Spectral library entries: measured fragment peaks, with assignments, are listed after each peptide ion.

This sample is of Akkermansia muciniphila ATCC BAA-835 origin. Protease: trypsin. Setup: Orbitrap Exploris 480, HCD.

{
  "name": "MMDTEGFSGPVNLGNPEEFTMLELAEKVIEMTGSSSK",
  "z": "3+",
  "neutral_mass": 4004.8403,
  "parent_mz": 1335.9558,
  "peak_list": [[378.113, 15.7, "b3"], [465.234, 14.9, "y5"], [479.165, 13.3, "b4"], [566.283, 21.6, "y6"], [665.228, 18.4, "b6"], [681.252, 13.0], [697.320, 23.5, "y7"], [794.278, 13.5, "b7-H2O"], [812.292, 19.8, "b7"], [826.363, 25.8, "y8"], [899.335, 14.4, "b8"], [938.342, 11.9, "b9-H2O"], [939.456, 25.3, "y9"], [956.353, 11.5, "b9"], [1038.518, 20.1, "y10"], [1166.615, 17.0, "y11"], [1228.605, 52.1, "y22++"], [1229.104, 96.8, "y22++ isotope"], [1286.134, 18.7], [1286.595, 20.4], [1295.652, 17.7, "y12"], [1314.144, 50.1, "y24++"], [1314.640, 100.0, "y24++ isotope"], [1330.976, 13.5], [1331.962, 18.8], [1366.695, 12.9, "y13"], [1367.696, 14.2, "y13 isotope"], [1370.680, 13.4, "y25++"], [1371.183, 41.2, "y25++ isotope"], [1419.689, 11.9], [1427.707, 24.2, "y26++"], [1428.201, 62.7, "y26++ isotope"], [1525.762, 22.1, "y28++"], [1526.264, 62.9, "y28++ isotope"], [1554.268, 19.1, "y29++"], [1554.771, 68.3, "y29++ isotope"], [1580.803, 20.3], [1597.791, 16.2, "y30++"], [1598.290, 61.5], [1700.330, 21.0]]
}
Match confidence: 99%